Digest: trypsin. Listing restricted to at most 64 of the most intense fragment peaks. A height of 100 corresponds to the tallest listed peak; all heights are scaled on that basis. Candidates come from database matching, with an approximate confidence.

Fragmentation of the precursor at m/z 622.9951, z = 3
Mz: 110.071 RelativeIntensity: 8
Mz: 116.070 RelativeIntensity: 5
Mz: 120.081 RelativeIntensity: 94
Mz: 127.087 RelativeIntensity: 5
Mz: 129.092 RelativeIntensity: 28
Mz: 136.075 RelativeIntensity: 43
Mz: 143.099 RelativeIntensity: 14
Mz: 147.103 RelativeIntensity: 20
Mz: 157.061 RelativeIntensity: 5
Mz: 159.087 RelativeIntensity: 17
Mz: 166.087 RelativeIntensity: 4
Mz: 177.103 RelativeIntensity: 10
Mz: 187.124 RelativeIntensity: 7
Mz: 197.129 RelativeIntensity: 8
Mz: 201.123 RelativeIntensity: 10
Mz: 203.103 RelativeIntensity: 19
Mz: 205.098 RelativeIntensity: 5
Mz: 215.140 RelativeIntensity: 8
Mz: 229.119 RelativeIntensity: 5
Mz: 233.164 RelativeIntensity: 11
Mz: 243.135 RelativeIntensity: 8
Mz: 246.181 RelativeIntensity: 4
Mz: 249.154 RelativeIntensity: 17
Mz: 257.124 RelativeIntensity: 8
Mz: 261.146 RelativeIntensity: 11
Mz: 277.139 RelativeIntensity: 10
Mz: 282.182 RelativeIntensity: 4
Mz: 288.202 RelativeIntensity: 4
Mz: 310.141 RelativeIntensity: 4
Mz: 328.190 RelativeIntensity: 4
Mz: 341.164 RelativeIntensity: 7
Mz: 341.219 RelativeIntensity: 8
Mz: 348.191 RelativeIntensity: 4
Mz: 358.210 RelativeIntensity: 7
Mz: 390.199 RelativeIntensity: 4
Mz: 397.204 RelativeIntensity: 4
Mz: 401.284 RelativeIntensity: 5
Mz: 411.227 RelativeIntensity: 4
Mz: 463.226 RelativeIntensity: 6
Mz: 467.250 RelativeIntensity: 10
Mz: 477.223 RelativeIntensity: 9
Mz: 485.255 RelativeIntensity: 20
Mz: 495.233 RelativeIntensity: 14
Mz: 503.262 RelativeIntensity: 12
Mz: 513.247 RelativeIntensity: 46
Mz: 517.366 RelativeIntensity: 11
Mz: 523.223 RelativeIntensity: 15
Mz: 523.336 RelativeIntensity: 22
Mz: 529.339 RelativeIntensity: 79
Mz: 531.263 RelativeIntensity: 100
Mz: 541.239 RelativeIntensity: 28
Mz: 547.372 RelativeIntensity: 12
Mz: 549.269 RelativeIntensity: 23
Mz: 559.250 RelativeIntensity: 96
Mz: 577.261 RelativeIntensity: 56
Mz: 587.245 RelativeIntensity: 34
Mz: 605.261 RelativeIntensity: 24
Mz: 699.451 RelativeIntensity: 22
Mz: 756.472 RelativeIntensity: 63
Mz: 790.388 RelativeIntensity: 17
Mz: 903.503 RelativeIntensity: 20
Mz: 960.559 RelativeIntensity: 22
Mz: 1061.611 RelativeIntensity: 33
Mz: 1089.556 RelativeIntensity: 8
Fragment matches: y2 +LR 288.202, y3 +L 401.284, y5 +GA 529.339, y7 +GI 699.451, y8 +G 756.472, y10 +GF 960.559, y11 +T 1061.611, b2-H2O 157.061, int GAQ 257.124, int FVT 348.191, F immonium 120.081
Proposed peptides:
#1 SSEGAQFVTGFGGIGALLR [0.90]
Chemical formula: C83H131N23O26
Intensity explained: 27%
Backbone bonds with an ion: 7 of 18
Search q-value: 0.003
Residues whose order the peaks leave open: S1-V8, G10-F11, G13-I14, G15-A16, L18-R19